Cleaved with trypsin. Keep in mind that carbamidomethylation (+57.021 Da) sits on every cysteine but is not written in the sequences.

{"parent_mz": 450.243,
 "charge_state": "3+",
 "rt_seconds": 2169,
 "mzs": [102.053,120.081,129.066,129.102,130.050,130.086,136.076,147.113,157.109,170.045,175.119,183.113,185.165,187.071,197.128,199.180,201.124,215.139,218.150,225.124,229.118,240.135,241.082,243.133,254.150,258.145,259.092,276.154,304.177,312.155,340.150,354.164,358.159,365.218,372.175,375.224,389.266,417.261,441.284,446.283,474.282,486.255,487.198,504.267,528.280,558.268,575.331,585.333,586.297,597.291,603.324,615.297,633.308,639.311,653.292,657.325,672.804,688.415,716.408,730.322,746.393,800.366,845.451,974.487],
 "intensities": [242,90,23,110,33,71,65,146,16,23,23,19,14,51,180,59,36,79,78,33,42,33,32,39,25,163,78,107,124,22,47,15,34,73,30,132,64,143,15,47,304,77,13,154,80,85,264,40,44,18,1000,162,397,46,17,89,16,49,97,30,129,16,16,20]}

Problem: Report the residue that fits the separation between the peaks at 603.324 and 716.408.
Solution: The match is leucine or isoleucine (L/I): gap 113.084, residue mass 113.084.

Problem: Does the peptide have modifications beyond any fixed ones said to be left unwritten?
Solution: No, none to report.

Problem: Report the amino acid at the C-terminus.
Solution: It is lysine (K).

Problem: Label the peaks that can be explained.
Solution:
120.08 → Imm-F
129.10 → y1-H2O
130.09 → y1-NH3
147.11 → y1
187.07 → internal GE
201.12 → internal EV-CO
215.14 → internal EI-CO
225.12 → internal EI-H2O
229.12 → internal EV
241.08 → internal EE-H2O
243.13 → internal EI
258.15 → y2-H2O
259.09 → internal EE
276.15 → y2
304.18 → b2
340.15 → internal EEV-H2O
354.16 → internal EIE-H2O
358.16 → internal EEV
372.18 → internal EIE
375.22 → y3
389.27 → a3
417.26 → b3
474.28 → b4
486.26 → y4-H2O
504.27 → y4
528.28 → b9-H2O²⁺
575.33 → a5
586.30 → b5-NH3
603.32 → b5
615.30 → y5-H2O
633.31 → y5
688.42 → a6
716.41 → b6
746.39 → y6
845.45 → b7
974.49 → b8

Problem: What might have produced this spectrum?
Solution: RFLGEIEEVEK
Probability correct: 0.99

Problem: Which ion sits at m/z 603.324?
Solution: The peak at m/z 603.324 comes from b5, that is, the first 5 residues (RFLGE), charge 1+.

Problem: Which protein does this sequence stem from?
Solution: Aldolase (SMACR_07611, A0A8S9A0F1), residues 323 to 333.